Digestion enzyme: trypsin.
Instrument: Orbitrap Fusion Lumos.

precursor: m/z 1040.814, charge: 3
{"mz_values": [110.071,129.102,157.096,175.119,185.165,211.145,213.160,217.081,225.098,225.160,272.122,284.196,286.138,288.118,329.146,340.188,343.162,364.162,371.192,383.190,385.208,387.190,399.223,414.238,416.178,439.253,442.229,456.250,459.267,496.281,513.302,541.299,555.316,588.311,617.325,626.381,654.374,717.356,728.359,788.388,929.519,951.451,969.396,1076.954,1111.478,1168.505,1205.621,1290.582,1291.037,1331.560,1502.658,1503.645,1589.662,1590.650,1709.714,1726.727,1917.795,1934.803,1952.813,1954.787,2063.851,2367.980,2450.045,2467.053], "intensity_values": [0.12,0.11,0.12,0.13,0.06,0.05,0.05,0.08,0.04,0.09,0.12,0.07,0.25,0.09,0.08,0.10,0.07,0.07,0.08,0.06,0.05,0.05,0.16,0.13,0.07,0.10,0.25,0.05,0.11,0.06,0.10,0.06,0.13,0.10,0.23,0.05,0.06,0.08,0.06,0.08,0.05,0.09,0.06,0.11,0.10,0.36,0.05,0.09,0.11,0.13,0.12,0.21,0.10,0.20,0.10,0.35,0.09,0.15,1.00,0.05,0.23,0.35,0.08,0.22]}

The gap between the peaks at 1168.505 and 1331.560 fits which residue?
Delta = 163.055; match: tyrosine (Y) (residue mass 163.063).

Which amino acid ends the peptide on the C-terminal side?
R (arginine).

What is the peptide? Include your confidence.
VGVDGLLVTDAQPEHSGNYGC[Carbamidomethyl]YAEENGLR
Confidence: very strong

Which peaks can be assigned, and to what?
mz,ion
1952.813,y17
1168.505,y10
1726.727,y15
2367.980,y21
286.138,int DGL
2063.851,y18-NH3
2467.053,y22
399.223,int DGLL
1934.803,y17-H2O
1331.560,y11
175.119,y1
110.071,immonium H
157.096,b2
272.122,int GVD
129.102,a2
459.267,y4
1589.662,y14
1709.714,y15-NH3
513.302,a6
588.311,y5
1111.478,y9
288.118,int TDA
1290.582,y23^2
951.451,y8
2450.045,y22-NH3
217.081,int TD
717.356,y6
371.192,b4
329.146,int GVDG
788.388,y7
364.162,int PEH
416.178,int TDAQ
284.196,int GLL
185.165,int LV-CO
541.299,b6
654.374,b7
626.381,a7
385.208,int VDGL
213.160,int LV
225.098,int HS

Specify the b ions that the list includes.
b2, b4, b6 and b7.

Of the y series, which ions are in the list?
y1, y4, y5, y6, y7, y8, y9, y10, y11, y14, y15, y17, y21, y22 and y23.

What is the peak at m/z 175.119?
Assignment for m/z 175.119: y1, i.e. the last residue (R), charge 1+.

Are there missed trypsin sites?
None were missed.